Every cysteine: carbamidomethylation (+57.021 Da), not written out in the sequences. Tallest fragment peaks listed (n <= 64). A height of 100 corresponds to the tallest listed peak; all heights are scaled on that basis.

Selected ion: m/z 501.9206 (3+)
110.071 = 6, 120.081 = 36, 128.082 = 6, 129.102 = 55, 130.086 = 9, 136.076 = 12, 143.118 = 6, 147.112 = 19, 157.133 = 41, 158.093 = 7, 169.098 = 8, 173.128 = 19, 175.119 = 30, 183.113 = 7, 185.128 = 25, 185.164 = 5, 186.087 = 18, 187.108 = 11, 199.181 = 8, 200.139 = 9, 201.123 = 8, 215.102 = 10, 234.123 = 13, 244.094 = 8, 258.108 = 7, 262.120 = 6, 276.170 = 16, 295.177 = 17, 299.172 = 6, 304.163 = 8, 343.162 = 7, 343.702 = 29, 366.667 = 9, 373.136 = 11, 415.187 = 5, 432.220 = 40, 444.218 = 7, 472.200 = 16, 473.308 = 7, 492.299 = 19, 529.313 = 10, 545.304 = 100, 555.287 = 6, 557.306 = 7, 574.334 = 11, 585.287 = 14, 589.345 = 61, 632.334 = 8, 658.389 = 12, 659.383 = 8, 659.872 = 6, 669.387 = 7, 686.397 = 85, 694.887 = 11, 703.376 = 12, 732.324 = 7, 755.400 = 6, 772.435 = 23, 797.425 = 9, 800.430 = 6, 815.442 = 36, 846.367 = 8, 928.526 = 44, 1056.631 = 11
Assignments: 175.12 y1, 304.16 y2, 432.22 y3, 545.30 y4, 658.39 y5, 772.44 y6, 215.10 b2, 343.16 b3, 472.20 b4, 585.29 b5, 732.32 b6, 846.37 b7, 158.09 y1-NH3, 755.40 y6-NH3, 187.11 a2, 373.14 DQE internal
Matches:
1) VDQEIM[Oxidation]NIIQER, probability 0.99
Formula: C62H106N18O23S
Calculated monoisotopic mass: 1502.7399 Da
Cleavages seen: 10 of 11
Species: Mus musculus
Observed mass: 1502.740 Da
Probably co-isolated: IANFKIEPPGLFR (3+, m/z 501.29): 185.13 b2, 299.17 b3, 574.33 b5, 589.35 y5, 686.40 y6, 815.44 y7, 928.53 y8

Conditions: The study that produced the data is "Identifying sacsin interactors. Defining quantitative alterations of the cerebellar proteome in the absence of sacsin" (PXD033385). Species in the dataset: Homo sapiens and Mus musculus. The study asks what sacsin, the protein lost in the neurodegenerative ataxia ARSACS, does in neurons. Endogenous sacsin was immunoprecipitated from SH-SY5Y cells differentiated into neurons, with SACS knockout cells as the negative control, to find its interactors. Label-free proteomics compared cerebella of 5-month-old Sacs knockout and wild-type mice (3 each, each injected twice). Sample details: strain: C57BL/6; material: cerebellum; genotype: Sacs knockout; extract: whole tissue lysate (8 M urea); method: Orbitrap Exploris 480. Digestion protease: trypsin. Fragmented using HCD.